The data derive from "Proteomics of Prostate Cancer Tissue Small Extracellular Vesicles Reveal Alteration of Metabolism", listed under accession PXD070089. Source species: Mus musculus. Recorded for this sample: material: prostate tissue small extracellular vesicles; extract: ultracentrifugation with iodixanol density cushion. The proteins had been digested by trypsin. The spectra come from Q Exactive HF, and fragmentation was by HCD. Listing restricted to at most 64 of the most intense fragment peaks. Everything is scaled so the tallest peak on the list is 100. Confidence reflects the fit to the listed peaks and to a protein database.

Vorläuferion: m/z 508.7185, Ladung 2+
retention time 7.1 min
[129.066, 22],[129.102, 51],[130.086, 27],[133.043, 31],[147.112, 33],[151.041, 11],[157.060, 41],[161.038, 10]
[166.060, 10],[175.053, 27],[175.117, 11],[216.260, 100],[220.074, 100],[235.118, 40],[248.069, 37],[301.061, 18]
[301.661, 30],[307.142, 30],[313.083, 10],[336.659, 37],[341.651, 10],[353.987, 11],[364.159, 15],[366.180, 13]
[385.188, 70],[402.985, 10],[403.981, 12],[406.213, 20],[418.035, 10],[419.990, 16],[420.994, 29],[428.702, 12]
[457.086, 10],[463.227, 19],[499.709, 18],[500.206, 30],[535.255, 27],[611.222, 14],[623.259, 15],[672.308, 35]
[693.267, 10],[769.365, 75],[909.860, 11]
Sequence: C(+57.02)SPHEVC(+57.02)K
Match probability: 0.99
Alternatives: none in contention
Calculated mass: 1015.4215 Da
Precursor error: +0.9 ppm
Bonds covered: 7 of 7
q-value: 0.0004
Taxon: Mus musculus
Observed mass: 1015.422 Da
Specificity: one end was not made by the enzyme
Marked peaks: 129.102 [y1-H2O], 130.086 [y1-NH3], 133.043 [a1], 147.112 [y1], 220.074 [a2], 235.118 [internal PH], 248.069 [b2], 307.142 [y2], 336.659 [y5++], 364.159 [internal PHE], 385.188 [y6++], 406.213 [y3], 428.702 [y7++], 463.227 [internal PHEV], 499.709 [precursor-H2O++], 500.206 [precursor-NH3++], 535.255 [y4], 611.222 [b5], 623.259 [internal PHEVC(+57.02)], 672.308 [y5], 769.365 [y6]